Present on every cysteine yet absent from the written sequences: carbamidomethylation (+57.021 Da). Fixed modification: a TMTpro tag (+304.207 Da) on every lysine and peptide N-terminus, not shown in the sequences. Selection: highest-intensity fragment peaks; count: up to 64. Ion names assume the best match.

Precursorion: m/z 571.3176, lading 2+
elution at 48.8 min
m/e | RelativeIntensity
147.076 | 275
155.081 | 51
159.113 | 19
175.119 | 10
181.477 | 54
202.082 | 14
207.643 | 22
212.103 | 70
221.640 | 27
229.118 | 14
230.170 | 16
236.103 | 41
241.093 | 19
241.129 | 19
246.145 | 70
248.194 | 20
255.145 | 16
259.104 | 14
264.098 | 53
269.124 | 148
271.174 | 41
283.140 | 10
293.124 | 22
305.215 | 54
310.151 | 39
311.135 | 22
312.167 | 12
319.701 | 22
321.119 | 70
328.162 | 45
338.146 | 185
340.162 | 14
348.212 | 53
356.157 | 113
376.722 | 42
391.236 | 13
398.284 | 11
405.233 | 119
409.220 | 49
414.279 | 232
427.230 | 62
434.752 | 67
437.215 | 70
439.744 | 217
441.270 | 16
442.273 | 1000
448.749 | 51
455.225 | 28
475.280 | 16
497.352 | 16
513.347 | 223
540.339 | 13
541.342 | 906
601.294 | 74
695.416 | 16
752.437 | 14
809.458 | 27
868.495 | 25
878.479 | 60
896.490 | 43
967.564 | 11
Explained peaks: 147.076 (y1) | 155.081 (internal-PG) | 202.082 (internal-GGS) | 212.103 (internal-PGG) | 229.118 (y2-NH3) | 246.145 (y2) | 259.104 (internal-GGGS) | 269.124 (internal-PGGG) | 305.215 (tag ion) | 348.212 (b4++) | 356.157 (internal-PGGGS) | 376.722 (b5++) | 405.233 (b6++) | 414.279 (a1) | 439.744 (b7-H2O++) | 442.273 (b1) | 448.749 (b7++) | 455.225 (internal-PGGGSV) | 513.347 (a2) | 541.342 (b2) | 601.294 (y7) | 695.416 (b4) | 752.437 (b5) | 809.458 (b6) | 868.495 (a7) | 878.479 (b7-H2O) | 896.490 (b7)
Rank 1: HVPGGGSVQ (0.99)
Elemental formula: C43[13C]7H81N13[15N]2O15
Explained intensity: 78%
Bond coverage: 7 of 8
Cleavage: one end was not made by the enzyme

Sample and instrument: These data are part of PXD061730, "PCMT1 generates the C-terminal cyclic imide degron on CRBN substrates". The study covers Homo sapiens and Mus musculus. Recorded for this sample: run type: fraction series; material: hippocampus; tmt channels: wild type and Crbn knockout mice (4 each); fraction: 7. For digestion, trypsin was used. Spectra were recorded on Orbitrap Eclipse using HCD fragmentation.